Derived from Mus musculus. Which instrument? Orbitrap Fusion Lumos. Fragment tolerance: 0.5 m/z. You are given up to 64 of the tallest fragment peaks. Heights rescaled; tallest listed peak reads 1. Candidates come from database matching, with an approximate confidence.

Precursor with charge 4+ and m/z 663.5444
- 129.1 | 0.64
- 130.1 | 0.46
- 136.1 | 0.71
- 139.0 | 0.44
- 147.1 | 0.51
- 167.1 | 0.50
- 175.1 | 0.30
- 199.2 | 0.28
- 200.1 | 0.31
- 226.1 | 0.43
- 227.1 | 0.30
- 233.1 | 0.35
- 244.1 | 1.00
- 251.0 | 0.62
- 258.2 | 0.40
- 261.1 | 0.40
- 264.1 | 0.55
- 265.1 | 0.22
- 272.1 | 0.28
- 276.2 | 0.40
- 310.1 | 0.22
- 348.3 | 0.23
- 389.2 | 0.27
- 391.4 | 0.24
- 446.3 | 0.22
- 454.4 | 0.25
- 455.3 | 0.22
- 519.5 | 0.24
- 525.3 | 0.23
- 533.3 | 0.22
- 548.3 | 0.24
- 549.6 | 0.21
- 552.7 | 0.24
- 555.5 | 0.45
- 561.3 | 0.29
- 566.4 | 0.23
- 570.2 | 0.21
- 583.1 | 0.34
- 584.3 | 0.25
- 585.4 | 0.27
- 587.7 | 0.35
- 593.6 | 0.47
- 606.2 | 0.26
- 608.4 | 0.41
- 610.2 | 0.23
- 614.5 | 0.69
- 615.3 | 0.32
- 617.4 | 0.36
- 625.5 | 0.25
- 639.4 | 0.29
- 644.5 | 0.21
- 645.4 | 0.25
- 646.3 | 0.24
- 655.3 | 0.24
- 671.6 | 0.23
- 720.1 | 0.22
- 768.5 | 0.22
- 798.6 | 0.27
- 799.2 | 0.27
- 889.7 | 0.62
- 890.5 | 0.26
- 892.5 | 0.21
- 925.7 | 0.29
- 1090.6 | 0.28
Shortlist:
1) DYS(ph)PPYAPSHQQYSSSHNAPLPK (medium, 80%)
Fragment annotation: 147.1 (y1), 244.1 (y2), 454.4 (y4), 525.3 (y5), 639.4 (y6), 519.5 (y10 2+), 561.3 (y15 3+), 593.6 (y16 3+), 617.4 (y17 3+), 446.3 (b3), 129.1 (y1-H2O), 226.1 (y2-H2O), 348.3 (b3-H3PO4), 1090.6 (b19-H2O 2+), 251.0 (a2), 671.6 (y18 3+ or b17 3+), 889.7 (y16 2+ or b16-H3PO4 2+), 136.1 (imm. Y)